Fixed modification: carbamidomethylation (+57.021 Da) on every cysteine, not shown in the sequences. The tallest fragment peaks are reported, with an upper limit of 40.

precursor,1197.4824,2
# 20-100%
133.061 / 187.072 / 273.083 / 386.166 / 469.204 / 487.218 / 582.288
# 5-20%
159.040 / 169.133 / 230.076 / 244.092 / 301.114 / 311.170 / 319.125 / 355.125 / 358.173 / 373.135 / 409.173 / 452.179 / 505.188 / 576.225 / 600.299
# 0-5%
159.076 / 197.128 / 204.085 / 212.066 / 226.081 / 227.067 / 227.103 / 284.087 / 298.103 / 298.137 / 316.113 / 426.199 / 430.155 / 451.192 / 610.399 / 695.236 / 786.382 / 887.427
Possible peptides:
* [Carbamyl]-DNLTLWTSENQGDEGDAGEGEN, 0.90
Mods: carbamylation on the N-terminus
Formula: C95H140N28O45
Calculated monoisotopic mass: 2392.9527 Da
Error: -1.0 ppm
Bond coverage: 11 of 21
Source protein: 14-3-3 protein beta/alpha (Ywhab, Q9CQV8)
Residues: 225-246
Taxon: Mus musculus
Residues whose order the peaks leave open: S8-D16, G18-E19, G20-E21
Fragment annotation: 133.061: y(1) | 319.125: y(3) | 505.188: y(5) | 576.225: y(6) | 159.040: b(1) | 273.083: b(2) | 386.166: b(3) | 487.218: b(4) | 600.299: b(5) | 786.382: b(6) | 887.427: b(7) | 244.092: y(2)-H2O | 301.114: y(3)-H2O | 430.155: y(4)-H2O | 469.204: b(4)-H2O | 582.288: b(5)-H2O | 358.173: a(3) | 159.076: internal EG-CO | 187.072: internal EG | 298.103: internal EGE-H2O | 316.113: internal EGE | 373.135: internal EGDA

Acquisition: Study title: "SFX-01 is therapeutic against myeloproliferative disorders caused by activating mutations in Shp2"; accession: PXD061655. Biological source: Mus musculus. Sample conditions: material: CD11b+ myeloid bone marrow cells; genotype: Ptpn11 D61G heterozygous; time: 2 h; medium: serum-free medium; extract: TiO2-enriched phosphopeptides. Proteolysis was carried out with trypsin. Note that the instrument was Q Exactive.